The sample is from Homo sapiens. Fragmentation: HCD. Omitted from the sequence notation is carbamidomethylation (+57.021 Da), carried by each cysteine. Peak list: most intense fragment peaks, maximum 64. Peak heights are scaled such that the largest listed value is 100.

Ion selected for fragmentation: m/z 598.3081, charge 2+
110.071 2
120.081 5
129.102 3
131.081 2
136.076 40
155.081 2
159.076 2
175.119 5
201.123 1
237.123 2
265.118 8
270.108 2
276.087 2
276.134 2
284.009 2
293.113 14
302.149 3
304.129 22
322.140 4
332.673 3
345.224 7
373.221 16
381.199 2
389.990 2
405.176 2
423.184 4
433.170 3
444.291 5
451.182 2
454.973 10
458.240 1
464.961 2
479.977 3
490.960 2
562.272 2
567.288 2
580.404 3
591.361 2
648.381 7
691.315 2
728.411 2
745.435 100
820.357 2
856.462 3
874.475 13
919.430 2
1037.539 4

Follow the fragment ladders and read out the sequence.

The neutral mass of the precursor (m/z 598.3081, 2+) is 1194.602 Da.

From the C-terminus, the y series, with water plus one proton (19.018) as its origin:
y1 175.119: +156.101 = R
y3 345.224: +170.105 = possibly A + V, or G + L/I (order not shown)
y4 444.291: +99.067 = V
y5 591.361: +147.070 = F
y6 648.381: +57.020 = G
y7 745.435: +97.054 = P
y8 874.475: +129.040 = E
y9 1037.539: +163.064 = Y
Remainder from the last y ion to MH+: 158.07 = possibly A + S, or G + T (order not shown)

b ladder as read from the N-terminus, with a proton (1.007) as the base:
b2 159.076: +158.069 = possibly A + S, or G + T (order not shown)
b3 322.140: +163.064 = Y
b4 451.182: +129.042 = E

Sequence with mass gaps: <gap 158.069>YEPGFV<gap 170.105>R.

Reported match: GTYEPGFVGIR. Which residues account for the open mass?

- GT: calculated 158.069, observed 158.069
- GI: calculated 170.106, observed 170.105
Calculated mass 1194.603 Da; observed 1194.602 Da.

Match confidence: 99%
Assignments:
m/z 175.119: y1
m/z 345.224: y3
m/z 444.291: y4
m/z 591.361: y5
m/z 648.381: y6
m/z 745.435: y7
m/z 373.221: y7^2
m/z 874.475: y8
m/z 1037.539: y9
m/z 159.076: b2
m/z 322.140: b3
m/z 451.182: b4
m/z 728.411: y7-NH3
m/z 856.462: y8-H2O
m/z 304.129: b3-H2O
m/z 433.170: b4-H2O
m/z 131.081: a2
m/z 423.184: a4
m/z 155.081: internal-PG
m/z 237.123: internal-TY-CO
m/z 265.118: internal-TY
m/z 293.113: internal-YE
m/z 302.149: internal-PGF
m/z 458.240: internal-PGFVG
m/z 120.081: F immonium
m/z 136.076: Y immonium